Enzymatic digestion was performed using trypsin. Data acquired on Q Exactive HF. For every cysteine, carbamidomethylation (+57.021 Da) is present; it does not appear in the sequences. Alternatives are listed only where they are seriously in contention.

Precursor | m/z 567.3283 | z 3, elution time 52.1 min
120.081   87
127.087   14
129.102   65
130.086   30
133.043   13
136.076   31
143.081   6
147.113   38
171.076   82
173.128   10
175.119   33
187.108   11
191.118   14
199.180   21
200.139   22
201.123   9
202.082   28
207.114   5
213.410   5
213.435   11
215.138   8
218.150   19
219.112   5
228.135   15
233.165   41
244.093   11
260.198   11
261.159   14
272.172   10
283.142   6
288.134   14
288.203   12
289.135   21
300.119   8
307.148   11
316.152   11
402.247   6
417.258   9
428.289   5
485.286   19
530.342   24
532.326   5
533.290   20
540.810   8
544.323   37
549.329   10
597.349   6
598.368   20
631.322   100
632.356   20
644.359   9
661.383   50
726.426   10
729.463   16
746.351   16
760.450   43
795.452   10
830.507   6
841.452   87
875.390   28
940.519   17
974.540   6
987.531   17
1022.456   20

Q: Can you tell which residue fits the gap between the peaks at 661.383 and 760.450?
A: The observed gap, 99.067, agrees with the residue mass of valine (V), 99.068.

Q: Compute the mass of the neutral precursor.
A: Evaluating 3 × (m/z − 1.00728) gives 1698.963 Da.

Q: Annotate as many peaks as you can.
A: y1-H2O = 129.102 | y1-NH3 = 130.086 | y1 = 147.113 | y3 = 417.258 | b4 = 485.286 | y4 = 530.342 | b5 = 598.368 | y5-NH3 = 644.359 | y5 = 661.383 | b6 = 726.426 | y6 = 760.450 | b7 = 841.452 | b8 = 940.519 | y8 = 974.540

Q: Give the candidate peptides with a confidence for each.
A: NRITLQDVVMLNRK
Estimated confidence: 99%

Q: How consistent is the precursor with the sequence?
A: Theoretical m/z = 567.3260, thus error = +4.0 ppm.

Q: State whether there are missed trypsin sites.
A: 2 altogether: after R2 and R13.

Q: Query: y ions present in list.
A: y1, y3, y4, y5, y6 and y8.

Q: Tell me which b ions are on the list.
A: b4, b5, b6, b7 and b8.